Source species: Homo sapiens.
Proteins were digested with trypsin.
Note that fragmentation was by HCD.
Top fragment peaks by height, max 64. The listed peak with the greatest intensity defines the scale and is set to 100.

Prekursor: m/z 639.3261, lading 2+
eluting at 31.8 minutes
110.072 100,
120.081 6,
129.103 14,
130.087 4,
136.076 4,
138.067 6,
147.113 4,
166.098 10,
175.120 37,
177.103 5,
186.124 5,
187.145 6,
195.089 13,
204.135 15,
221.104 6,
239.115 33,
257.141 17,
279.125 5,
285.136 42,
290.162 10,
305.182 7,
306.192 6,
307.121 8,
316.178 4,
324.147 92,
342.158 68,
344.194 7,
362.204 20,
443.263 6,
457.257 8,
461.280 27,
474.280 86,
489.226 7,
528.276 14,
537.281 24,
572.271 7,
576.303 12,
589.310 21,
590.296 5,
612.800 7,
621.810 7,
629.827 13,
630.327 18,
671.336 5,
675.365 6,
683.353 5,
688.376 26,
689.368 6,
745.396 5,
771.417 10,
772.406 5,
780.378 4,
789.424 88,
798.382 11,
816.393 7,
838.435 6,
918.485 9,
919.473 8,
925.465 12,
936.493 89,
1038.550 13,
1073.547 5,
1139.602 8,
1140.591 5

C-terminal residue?
That is arginine (R).

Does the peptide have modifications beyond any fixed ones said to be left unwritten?
Negative.

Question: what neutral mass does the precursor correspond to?
Result 1276.638 Da; calc: (m/z − 1.00728) × 2.

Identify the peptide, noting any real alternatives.
GFHFTVDGNKR
Confidence in the match: almost certain

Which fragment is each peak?
175.120 (y1), 474.280 (y4), 589.310 (y5), 688.376 (y6), 789.424 (y7), 936.493 (y8), 1073.547 (y9), 537.281 (y9 2+), 342.158 (b3), 489.226 (b4), 457.257 (y4-NH3), 771.417 (y7-H2O), 918.485 (y8-H2O), 919.473 (y8-NH3), 528.276 (y9-H2O 2+), 324.147 (b3-H2O), 671.336 (b6-H2O), 177.103 (a2), 257.141 (internal FH-CO), 285.136 (internal FH), 110.072 (immonium H), 120.081 (immonium F)

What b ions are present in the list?
b3 and b4.

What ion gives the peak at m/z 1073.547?
The peak at m/z 1073.547 is y9: the last 9 residues (HFTVDGNKR), charge 1+.